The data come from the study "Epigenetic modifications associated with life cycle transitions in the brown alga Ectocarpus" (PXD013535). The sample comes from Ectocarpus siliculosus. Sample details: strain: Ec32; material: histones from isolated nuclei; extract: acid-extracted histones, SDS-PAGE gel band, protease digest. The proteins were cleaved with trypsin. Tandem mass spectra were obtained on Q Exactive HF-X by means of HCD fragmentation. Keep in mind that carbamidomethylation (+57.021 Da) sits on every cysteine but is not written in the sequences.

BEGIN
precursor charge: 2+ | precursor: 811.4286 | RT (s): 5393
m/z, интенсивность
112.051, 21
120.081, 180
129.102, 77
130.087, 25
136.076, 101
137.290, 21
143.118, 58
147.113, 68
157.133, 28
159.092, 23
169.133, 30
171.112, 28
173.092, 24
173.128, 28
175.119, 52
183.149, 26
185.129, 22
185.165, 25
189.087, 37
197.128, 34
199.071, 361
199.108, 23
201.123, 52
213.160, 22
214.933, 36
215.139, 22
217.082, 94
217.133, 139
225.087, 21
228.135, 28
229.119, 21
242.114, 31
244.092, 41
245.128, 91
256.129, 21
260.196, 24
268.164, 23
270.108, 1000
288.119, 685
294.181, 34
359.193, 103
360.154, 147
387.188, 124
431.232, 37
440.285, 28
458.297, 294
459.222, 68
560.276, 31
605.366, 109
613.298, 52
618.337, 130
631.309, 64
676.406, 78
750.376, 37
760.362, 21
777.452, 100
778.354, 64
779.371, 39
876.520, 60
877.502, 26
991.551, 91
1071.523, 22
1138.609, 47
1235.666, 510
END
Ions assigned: y1 (147.113), y2 (260.196), y4 (458.297), y5 (605.366), y6 (676.406), y7 (777.452), y8 (876.520), y9 (991.551), y10 (1138.609), y11 (1235.666), y11++ (618.337), b2 (217.082), b3 (288.119), b4 (387.188), b6 (631.309), y1-H2O (129.102), y1-NH3 (130.087), y4-H2O (440.285), b2-H2O (199.071), b3-H2O (270.108), b6-H2O (613.298), a2 (189.087), a4 (359.193), AV-CO internal (143.118), VP-CO internal (169.133), AV internal (171.112), TA internal (173.092), VT-CO internal (173.128), VP internal (197.128), PT internal (199.108), VT internal (201.123), TI internal (215.139), PF-CO internal (217.133), PF internal (245.128), AVP internal (268.164), PFD internal (360.154), VPFD internal (459.222), imm. F (120.081)
Top candidate: DTAVPFDVTAFPTIK, probability 99%
Modified residues: none; Formula: C76H116N16O23; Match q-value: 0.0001; From protein: protein disulfide-isomerase (Pdi1, D8LR34); Protein positions: 87-101; Measured neutral mass: 1620.843 Da; Order taken from the database: D1-T2, P12-T13